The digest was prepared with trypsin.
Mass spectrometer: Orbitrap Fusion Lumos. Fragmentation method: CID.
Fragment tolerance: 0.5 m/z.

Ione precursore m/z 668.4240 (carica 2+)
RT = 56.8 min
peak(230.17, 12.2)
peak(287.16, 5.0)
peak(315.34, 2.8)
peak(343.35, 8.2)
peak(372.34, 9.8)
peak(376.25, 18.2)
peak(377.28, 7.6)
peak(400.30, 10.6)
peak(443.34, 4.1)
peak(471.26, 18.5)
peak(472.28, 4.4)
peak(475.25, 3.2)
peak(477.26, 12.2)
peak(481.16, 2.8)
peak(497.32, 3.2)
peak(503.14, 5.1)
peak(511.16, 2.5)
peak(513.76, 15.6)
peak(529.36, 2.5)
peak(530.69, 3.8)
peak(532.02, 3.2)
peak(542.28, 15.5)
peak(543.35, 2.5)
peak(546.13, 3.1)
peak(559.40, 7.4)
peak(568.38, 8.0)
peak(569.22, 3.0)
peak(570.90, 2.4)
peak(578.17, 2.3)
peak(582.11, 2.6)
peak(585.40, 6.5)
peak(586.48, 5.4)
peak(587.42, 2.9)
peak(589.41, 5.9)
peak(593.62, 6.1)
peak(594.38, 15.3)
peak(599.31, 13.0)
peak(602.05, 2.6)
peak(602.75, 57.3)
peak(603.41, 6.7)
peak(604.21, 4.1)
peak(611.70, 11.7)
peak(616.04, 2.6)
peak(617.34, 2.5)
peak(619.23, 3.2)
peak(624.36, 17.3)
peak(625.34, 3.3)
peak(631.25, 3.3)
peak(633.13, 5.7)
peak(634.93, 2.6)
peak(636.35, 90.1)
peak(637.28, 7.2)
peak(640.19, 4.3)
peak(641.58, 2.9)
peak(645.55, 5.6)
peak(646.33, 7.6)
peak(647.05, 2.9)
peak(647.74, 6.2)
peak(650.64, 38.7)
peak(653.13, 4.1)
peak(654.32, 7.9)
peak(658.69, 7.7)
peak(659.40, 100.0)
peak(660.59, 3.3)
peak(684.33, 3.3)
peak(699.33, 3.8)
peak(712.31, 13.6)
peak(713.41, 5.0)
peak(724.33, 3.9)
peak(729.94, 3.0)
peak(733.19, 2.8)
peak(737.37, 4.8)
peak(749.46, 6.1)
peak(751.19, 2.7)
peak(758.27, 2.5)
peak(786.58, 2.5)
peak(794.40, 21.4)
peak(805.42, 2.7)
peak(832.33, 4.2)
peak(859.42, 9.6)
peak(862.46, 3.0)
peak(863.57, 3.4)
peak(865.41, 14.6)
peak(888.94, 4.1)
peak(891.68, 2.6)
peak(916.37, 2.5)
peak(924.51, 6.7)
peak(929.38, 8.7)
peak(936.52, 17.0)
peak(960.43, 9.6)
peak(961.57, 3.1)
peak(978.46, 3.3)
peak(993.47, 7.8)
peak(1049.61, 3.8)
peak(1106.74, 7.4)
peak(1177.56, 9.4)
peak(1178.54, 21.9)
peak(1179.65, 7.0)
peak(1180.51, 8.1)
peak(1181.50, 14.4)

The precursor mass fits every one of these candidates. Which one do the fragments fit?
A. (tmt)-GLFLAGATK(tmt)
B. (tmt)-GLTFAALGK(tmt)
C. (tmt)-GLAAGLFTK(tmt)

C, i.e. (tmt)-GLAAGLFTK(tmt). Matched b and y ions per candidate: 9 for A, 8 for B and 16 for C.

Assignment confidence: almost certain, 99%
Ion assignments:
287.16: b(1)
372.34: a(2)
376.25: y(1)
400.30: b(2)
443.34: a(3)
471.26: b(3)
472.28: b(3) iso1
477.26: y(2)
542.28: b(4)
543.35: b(4) iso1
599.31: b(5)
624.36: y(3)
625.34: y(3) iso1
659.40: parent-H2O++
712.31: b(6)
713.41: b(6) iso1
737.37: y(4)
794.40: y(5)
859.42: b(7)
865.41: y(6)
936.52: y(7)
960.43: b(8)
961.57: b(8) iso1
1049.61: y(8)